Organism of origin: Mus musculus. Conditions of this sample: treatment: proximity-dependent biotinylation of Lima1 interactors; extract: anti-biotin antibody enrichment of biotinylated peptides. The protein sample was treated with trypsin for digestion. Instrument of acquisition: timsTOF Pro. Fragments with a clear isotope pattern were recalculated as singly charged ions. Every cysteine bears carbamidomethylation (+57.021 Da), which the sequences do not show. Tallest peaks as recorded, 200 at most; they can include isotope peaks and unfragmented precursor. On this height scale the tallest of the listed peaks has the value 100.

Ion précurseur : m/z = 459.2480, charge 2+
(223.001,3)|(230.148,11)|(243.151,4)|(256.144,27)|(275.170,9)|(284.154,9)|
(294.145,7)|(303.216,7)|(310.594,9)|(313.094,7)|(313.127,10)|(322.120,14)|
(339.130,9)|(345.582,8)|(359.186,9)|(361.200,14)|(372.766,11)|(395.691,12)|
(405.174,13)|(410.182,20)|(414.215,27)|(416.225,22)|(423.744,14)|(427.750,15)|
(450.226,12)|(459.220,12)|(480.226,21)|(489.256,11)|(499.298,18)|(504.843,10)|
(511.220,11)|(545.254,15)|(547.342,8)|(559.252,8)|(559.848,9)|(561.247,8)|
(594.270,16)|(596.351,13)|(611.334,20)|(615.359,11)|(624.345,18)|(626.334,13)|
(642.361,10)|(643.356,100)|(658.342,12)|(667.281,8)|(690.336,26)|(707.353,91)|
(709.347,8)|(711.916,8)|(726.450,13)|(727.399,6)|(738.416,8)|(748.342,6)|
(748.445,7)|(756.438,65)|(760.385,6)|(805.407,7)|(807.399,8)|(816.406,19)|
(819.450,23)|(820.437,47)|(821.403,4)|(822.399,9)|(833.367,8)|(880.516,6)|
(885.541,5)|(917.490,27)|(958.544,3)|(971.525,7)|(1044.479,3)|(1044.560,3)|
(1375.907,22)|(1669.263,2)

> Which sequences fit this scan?
PLLNWM(+15.99)K, probability 99%

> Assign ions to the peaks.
[(230.148, "y2-CH4SO"), (294.145, "y2"), (414.215, "int LNW"), (416.225, "y3-CH4SO"), (480.226, "y3"), (561.247, "int LNWM(+15.99)"), (594.270, "y4"), (596.351, "a5"), (624.345, "b5"), (643.356, "y5-CH4SO"), (707.353, "y5"), (756.438, "y6-CH4SO"), (820.437, "y6"), (917.490, "precursor")]

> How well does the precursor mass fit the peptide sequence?
Expected m/z 459.2493; deviation -2.8 ppm.

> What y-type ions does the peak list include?
y2, y3, y4, y5 and y6.

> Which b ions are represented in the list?
b5.

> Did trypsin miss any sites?
No, none.